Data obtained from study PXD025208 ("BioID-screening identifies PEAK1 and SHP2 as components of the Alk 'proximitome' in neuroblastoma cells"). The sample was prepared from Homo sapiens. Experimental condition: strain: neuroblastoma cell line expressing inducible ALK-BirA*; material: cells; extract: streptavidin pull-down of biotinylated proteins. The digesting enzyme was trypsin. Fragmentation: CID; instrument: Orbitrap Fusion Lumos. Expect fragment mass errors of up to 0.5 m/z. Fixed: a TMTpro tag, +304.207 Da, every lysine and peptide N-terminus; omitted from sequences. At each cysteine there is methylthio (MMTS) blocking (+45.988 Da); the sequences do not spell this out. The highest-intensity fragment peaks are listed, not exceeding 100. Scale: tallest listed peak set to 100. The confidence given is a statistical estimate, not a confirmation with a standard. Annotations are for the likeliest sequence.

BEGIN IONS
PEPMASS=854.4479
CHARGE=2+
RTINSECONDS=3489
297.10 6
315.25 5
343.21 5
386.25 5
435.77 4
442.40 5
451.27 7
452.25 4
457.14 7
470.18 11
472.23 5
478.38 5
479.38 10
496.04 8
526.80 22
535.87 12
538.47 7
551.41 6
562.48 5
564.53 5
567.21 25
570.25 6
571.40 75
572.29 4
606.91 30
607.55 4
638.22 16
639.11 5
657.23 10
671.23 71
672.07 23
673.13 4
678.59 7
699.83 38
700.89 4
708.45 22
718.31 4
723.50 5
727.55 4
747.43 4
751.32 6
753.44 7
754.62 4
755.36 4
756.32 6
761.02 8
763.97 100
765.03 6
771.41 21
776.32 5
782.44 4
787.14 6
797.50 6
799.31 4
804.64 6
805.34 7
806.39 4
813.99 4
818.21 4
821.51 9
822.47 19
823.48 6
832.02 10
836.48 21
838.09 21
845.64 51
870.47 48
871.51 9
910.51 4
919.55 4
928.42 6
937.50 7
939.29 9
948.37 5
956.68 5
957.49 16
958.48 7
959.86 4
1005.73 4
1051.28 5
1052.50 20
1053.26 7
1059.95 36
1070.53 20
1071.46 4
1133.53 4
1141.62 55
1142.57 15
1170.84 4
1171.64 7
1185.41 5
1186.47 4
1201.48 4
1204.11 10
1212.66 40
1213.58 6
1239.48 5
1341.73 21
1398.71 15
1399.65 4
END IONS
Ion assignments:
- y4, 496.04
- y5, 567.21
- y6, 638.22
- y7, 751.32
- y9, 937.50
- b4, 771.41
- b5, 870.47
- b6, 957.49
- b6^2, 479.38
- b7, 1070.53
- b7^2, 535.87
- b8, 1141.62
- b9, 1212.66
- b9^2, 606.91
- b10, 1341.73
- b10^2, 671.23
- b11, 1398.71
- b11^2, 699.83
- b12^2, 763.97
- b4-H2O, 753.44
- b7-H2O, 1052.50
- b2 or b8^2, 571.40
- prec-H2O^2, 845.64
- y6 M+1, 639.11
- b4-H2O M+1, 754.62
- b5 M+1, 871.51
- b6 M+1, 958.48
- b7 M+1, 1071.46
- b8 M+1, 1142.57
- b9 M+1, 1213.58
- b11 M+1, 1399.65
Ranked matches:
1. HETVVSLAAEGQY: 0.99
Calculated monoisotopic mass: 1706.8800 Da
Error: +0.7 ppm
Backbone bonds with an ion: 9 of 12
From protein: Netrin receptor UNC5C (UNC5C, O95185)
Observed mass: 1706.881 Da